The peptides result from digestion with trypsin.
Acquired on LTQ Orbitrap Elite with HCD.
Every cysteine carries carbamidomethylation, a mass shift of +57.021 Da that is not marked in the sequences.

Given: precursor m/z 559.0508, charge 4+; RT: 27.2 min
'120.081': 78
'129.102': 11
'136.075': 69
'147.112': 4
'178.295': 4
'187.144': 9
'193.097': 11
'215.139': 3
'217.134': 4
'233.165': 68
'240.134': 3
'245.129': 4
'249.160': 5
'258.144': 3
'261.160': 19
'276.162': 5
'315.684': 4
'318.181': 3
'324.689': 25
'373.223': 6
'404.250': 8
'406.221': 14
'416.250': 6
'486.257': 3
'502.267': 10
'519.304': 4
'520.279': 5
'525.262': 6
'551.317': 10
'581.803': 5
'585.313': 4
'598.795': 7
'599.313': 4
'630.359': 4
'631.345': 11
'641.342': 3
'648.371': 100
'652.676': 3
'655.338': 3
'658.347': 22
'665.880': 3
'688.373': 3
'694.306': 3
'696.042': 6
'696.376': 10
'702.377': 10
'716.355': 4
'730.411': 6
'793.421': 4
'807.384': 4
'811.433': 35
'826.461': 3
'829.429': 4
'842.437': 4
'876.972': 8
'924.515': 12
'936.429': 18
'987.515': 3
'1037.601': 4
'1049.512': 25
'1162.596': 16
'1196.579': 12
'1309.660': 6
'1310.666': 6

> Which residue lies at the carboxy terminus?
Lysine (K)

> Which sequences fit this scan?
FLGYTEKDLELLYPFKEK
ID confidence: 0.99

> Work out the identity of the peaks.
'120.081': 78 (imm. F)
'129.102': 11 (y1-H2O)
'136.075': 69 (imm. Y)
'147.112': 4 (y1)
'178.295': 4 (?)
'187.144': 9 (?)
'193.097': 11 (?)
'215.139': 3 (?)
'217.134': 4 (internal PF-CO)
'233.165': 68 (a2)
'240.134': 3 (?)
'245.129': 4 (internal PF)
'249.160': 5 (?)
'258.144': 3 (y2-H2O)
'261.160': 19 (b2)
'276.162': 5 (y4^2)
'315.684': 4 (y5-H2O^2)
'318.181': 3 (b3)
'324.689': 25 (y5^2)
'373.223': 6 (internal PFK)
'404.250': 8 (y3)
'406.221': 14 (y6^2)
'416.250': 6 (?)
'486.257': 3 (internal EKDL)
'502.267': 10 (internal PFKE)
'519.304': 4 (y8^2)
'520.279': 5 (?)
'525.262': 6 (?)
'551.317': 10 (y4)
'581.803': 5 (?)
'585.313': 4 (?)
'598.795': 7 (b10^2)
'599.313': 4 (?)
'630.359': 4 (y5-H2O)
'631.345': 11 (y5-NH3)
'641.342': 3 (?)
'648.371': 100 (y5)
'652.676': 3 (?)
'655.338': 3 (b11^2)
'658.347': 22 (y16^3)
'665.880': 3 (?)
'688.373': 3 (?)
'694.306': 3 (?)
'696.042': 6 (y17^3)
'696.376': 10 (y17^3 isotope)
'702.377': 10 (?)
'716.355': 4 (?)
'730.411': 6 (?)
'793.421': 4 (?)
'807.384': 4 (?)
'811.433': 35 (y6)
'826.461': 3 (?)
'829.429': 4 (?)
'842.437': 4 (?)
'876.972': 8 (y14^2)
'924.515': 12 (y7)
'936.429': 18 (?)
'987.515': 3 (?)
'1037.601': 4 (y8)
'1049.512': 25 (?)
'1162.596': 16 (?)
'1196.579': 12 (b10)
'1309.660': 6 (b11)
'1310.666': 6 (b11 isotope)

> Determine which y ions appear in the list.
y1, y3, y4, y5, y6, y7, y8, y14, y16 and y17.

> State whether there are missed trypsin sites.
2, namely after K7 and K16.

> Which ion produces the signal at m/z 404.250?
The signal at m/z 404.250 corresponds to y3, namely the last 3 residues (KEK), charge 1+.